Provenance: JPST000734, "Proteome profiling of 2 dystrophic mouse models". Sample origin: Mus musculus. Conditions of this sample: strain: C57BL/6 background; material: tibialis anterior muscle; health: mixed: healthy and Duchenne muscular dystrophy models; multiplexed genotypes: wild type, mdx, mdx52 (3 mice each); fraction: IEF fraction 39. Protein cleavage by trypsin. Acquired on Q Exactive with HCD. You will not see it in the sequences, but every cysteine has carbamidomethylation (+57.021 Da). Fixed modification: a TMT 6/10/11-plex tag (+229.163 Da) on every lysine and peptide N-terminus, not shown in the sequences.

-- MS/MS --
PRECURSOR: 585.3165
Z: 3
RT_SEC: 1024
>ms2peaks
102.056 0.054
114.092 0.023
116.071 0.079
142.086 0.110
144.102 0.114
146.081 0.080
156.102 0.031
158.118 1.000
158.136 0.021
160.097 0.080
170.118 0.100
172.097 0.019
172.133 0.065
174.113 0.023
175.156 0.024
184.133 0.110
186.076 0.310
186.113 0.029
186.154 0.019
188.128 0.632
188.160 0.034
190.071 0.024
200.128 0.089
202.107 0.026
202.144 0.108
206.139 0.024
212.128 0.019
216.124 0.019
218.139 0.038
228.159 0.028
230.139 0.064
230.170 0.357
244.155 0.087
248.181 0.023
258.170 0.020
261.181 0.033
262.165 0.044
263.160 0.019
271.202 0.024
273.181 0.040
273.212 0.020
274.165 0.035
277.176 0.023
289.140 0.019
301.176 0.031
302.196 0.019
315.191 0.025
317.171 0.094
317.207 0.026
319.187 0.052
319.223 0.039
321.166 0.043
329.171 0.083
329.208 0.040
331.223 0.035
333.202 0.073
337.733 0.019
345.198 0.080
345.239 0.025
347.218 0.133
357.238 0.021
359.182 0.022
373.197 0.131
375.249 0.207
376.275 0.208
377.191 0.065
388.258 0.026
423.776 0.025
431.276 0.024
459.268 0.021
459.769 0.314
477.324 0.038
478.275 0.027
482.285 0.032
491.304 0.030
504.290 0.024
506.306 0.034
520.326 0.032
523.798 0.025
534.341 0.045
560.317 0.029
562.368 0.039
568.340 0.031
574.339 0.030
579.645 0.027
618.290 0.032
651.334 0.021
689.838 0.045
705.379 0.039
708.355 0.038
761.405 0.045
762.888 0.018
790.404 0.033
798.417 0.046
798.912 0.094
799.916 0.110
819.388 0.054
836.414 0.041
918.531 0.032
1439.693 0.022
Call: DKTDQGCDK - high, 99%
PTMs: only the fixed ones
Elemental formula: C64[13C]12H127N16[15N]3O25S
Precursor mass error: -0.5 ppm
Explained intensity: 19%
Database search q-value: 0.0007
Source protein: Ras GTPase-activating protein 4 (Rasa4, Q6PFQ7)
Organism: Mus musculus
Observed mass: 1752.928 Da
Residues whose order the peaks leave open: K2-D4
Explained peaks:
230.170  intact tag
317.207  a1
345.198  b1
376.275  y1
459.769  b4++
491.304  y2
523.798  b5++
579.645  parent-NH3+++
651.334  y3
689.838  b8++
705.379  y8++
708.355  y4
819.388  y5-NH3
836.414  y5
918.531  b4